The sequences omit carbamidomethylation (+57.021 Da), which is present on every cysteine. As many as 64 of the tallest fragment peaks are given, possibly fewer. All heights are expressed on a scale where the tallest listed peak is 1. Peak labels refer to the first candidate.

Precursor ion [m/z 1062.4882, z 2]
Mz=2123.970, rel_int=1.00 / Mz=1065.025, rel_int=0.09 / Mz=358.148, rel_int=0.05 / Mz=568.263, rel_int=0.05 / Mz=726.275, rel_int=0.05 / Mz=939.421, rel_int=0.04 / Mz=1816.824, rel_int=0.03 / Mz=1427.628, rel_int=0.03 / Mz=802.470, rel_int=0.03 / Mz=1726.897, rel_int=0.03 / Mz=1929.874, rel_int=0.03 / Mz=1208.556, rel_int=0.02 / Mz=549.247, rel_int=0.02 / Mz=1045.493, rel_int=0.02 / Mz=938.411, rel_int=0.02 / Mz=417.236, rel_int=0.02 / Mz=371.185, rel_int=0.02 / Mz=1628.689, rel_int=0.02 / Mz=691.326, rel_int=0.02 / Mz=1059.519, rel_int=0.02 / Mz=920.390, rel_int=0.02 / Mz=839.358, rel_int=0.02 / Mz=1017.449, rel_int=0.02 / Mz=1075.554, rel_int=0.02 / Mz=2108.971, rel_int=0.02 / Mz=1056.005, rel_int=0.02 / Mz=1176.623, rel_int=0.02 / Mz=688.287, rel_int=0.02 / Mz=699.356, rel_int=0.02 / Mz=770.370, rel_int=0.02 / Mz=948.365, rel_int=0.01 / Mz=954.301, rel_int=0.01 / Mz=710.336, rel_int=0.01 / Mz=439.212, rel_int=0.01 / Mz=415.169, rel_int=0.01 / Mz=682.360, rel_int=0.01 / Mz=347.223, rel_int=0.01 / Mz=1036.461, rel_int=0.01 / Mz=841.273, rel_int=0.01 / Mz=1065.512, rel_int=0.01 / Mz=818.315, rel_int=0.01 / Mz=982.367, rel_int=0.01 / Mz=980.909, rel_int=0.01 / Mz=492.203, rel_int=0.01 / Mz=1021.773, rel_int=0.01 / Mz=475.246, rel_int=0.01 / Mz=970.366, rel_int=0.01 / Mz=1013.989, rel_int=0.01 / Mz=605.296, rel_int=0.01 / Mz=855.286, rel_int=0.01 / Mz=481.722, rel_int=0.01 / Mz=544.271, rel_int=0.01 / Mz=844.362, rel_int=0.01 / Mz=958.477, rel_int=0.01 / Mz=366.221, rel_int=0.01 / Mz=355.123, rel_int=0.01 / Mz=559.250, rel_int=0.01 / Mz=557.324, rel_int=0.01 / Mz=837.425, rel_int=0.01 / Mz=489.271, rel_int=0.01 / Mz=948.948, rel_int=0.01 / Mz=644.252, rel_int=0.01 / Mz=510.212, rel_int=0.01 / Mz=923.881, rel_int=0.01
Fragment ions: y3 +LSK = 347.223; y7 = 802.470; y10 +TGD = 1075.554; y11 +T = 1176.623; y17 = 1929.874; b3 +GHY = 358.148; b4 +G = 415.169; b6 +SW = 688.287; b8 +EM = 948.365; b13++ = 726.275; y5-NH3 = 557.324; y13-NH3++ = 710.336; b18-NH3++ = 980.909
Assignment: GHYGSWEMTTGDEVQVLSK
P(correct): 90%
Mods: none | Chemical formula: C92H138N24O32S | Calculated monoisotopic mass: 2122.9630 Da | Error: -0.5 ppm | Cleavages seen: 9 of 18 | Protein match: Protein Niban 1 (Niban1, Q3UW53) | Organism: Mus musculus | Neutral mass: 2122.962 Da | Order taken from the database: G1-H2, S5-W6, E7-M8, T10-D12, V14-V16, L17-K19

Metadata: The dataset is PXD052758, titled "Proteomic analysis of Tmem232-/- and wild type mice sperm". Species: Mus musculus. Digestion was done with trypsin. Source instrument: timsTOF Pro. Peaks come from MaxQuant's processed lists, in which most multiply charged fragments are given as 1+.